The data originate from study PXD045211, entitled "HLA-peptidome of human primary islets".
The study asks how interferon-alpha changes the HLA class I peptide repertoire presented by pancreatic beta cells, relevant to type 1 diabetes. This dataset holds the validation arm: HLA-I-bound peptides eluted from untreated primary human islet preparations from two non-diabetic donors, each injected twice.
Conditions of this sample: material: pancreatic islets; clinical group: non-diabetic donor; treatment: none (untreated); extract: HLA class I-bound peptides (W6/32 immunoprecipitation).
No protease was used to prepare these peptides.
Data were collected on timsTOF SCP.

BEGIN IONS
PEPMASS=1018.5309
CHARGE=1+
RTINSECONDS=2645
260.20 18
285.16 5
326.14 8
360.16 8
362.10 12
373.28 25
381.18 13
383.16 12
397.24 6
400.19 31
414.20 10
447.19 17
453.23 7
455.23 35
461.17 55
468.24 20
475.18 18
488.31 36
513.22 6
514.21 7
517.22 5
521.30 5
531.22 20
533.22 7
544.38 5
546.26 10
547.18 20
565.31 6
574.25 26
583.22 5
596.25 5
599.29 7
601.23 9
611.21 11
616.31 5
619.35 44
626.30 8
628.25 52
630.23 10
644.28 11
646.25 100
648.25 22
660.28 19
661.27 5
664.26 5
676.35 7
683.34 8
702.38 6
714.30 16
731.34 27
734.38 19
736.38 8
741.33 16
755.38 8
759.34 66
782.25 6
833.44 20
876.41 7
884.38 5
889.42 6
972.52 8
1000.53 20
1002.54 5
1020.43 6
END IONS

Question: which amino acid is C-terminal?
L/I, leucine or isoleucine.

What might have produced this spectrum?
GQVDMDIKL (almost certain, 98%)

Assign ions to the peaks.
260.20 is y2; 373.28 is y3; 488.31 is y4; 619.35 is y5; 734.38 is y6; 833.44 is y7; 285.16 is b3; 400.19 is b4; 531.22 is b5; 646.25 is b6; 759.34 is b7; 383.16 is b4-NH3; 513.22 is b5-H2O; 741.33 is b7-H2O; 731.34 is a7; 1000.53 is precursor-H2O; 360.16 is int. MDI; 362.10 is int. DMD; 461.17 is int. VDMD; 475.18 is int. DMDI

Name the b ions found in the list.
b3, b4, b5, b6 and b7.

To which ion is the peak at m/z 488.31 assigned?
At m/z 488.31: y4, corresponding to the last 4 residues (DIKL), charge 1+.

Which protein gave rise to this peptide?
Kinesin-like protein KIF1C (KIF1C, O43896), residues 526 to 534.